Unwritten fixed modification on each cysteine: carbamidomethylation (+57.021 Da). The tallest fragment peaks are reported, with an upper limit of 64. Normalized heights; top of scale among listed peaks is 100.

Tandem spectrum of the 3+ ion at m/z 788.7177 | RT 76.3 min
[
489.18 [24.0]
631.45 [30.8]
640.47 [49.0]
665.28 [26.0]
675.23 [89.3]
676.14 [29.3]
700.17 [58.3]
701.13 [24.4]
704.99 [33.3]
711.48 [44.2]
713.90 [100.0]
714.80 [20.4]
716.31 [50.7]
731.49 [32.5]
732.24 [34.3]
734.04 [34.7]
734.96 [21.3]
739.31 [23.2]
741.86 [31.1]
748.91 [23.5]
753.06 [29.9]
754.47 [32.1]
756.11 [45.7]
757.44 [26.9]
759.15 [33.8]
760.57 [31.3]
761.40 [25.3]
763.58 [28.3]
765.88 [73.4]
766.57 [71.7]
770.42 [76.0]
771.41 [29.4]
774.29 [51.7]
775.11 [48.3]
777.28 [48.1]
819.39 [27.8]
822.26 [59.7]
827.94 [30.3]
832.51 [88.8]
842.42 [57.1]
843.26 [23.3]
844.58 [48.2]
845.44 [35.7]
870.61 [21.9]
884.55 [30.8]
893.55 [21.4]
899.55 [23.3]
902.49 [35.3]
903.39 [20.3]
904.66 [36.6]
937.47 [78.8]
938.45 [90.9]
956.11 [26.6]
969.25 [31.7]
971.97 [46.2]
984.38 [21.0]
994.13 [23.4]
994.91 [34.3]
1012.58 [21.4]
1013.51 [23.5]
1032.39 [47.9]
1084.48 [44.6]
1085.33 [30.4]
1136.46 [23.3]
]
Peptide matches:
1) YDGNHIPGSPLQFYVDAINSR picked at isotope +1 - 85%
Mods: none | Share of listed intensity explained: 30% | Measured neutral mass: 2363.131 Da (M+1 peak) | Stretches of unproven order: Y1-I6, P7-Q12, N19-R21
Peak annotations:
y4 489.18
b12^2 640.47
y6 675.23
y6 13C 676.14
b6 700.17
b6 13C 701.13
b13^2 713.90
y7 774.29
y15^2 832.51
b16-H2O^2 893.55
b16^2 902.49
y8 937.47
b18^2 994.91
y9 1084.48
y9 13C 1085.33

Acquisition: The protease used was trypsin. Ion dissociation was performed by CID. Expect fragment mass errors of up to 0.5 m/z.